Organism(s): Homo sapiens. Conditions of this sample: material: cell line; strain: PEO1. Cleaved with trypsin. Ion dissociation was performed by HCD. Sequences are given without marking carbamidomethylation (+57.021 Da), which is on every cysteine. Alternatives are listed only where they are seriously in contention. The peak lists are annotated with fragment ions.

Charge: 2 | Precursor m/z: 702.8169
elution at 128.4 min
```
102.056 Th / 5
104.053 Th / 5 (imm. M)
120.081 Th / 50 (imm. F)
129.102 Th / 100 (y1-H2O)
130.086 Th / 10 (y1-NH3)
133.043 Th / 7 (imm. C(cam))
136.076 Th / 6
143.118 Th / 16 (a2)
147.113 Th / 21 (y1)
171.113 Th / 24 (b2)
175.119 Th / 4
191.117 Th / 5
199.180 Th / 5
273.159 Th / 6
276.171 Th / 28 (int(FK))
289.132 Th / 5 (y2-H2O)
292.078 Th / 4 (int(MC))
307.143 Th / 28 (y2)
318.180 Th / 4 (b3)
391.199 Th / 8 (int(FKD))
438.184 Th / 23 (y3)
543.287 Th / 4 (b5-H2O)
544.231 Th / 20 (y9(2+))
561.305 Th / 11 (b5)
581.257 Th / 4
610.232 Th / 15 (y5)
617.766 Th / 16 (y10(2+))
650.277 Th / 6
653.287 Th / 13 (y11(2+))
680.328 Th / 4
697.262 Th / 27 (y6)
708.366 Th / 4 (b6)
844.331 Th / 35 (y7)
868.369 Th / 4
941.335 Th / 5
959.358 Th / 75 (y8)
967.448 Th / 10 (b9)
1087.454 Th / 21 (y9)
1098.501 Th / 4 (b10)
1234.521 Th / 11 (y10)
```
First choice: VAFKDFSGDMCK, 99%
Mods: only the fixed ones
Calculated mass: 1403.6214 Da
Matched intensity: 92%
Backbone bonds with an ion: 10 of 11
Protein match: Nucleolar transcription factor 1 (UBTF, P17480)
Residues: 58-69
Organism: Homo sapiens
Observed mass: 1403.619 Da
Stretches of unproven order: G8-D9